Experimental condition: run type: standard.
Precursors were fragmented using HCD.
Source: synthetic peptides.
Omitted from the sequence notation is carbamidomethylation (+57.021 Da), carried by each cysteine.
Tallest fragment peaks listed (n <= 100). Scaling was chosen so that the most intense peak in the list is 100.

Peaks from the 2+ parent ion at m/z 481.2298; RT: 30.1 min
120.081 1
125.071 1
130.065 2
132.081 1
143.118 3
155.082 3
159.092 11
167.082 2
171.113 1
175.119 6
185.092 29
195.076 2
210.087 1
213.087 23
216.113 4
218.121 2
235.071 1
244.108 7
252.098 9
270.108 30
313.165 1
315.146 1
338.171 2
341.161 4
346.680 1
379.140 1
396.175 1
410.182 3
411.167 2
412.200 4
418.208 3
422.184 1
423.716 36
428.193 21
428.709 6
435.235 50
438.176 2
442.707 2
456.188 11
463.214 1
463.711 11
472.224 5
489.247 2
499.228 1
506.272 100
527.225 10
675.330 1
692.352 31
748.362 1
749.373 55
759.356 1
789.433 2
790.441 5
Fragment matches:
* 175.119 = y1+
* 435.235 = y3+
* 506.272 = y4+
* 692.352 = y5+
* 346.680 = y5++
* 749.373 = y6+
* 423.716 = y7++
* 213.087 = b2+
* 270.108 = b3+
* 456.188 = b4+
* 527.225 = b5+
* 418.208 = y3-NH3+
* 489.247 = y4-NH3+
* 675.330 = y5-NH3+
* 195.076 = b2-H2O+
* 252.098 = b3-H2O+
* 438.176 = b4-H2O+
* 185.092 = a2+
* 428.193 = a4+
* 499.228 = a5+
* 472.224 = parent-H2O++
* 155.082 = PG internal
* 216.113 = GW-CO internal
* 244.108 = GW internal
* 315.146 = GWA internal
* 341.161 = PGW internal
* 412.200 = PGWA internal
* 159.092 = Imm-W
Call: DPGWAPYR - 0.99
Modified residues: none
Molecular formula: C45H60N12O12
Explained intensity: 89%
Bond coverage: 6 of 7
Precursor neutral mass: 960.445 Da
Stretches of unproven order: P6-Y7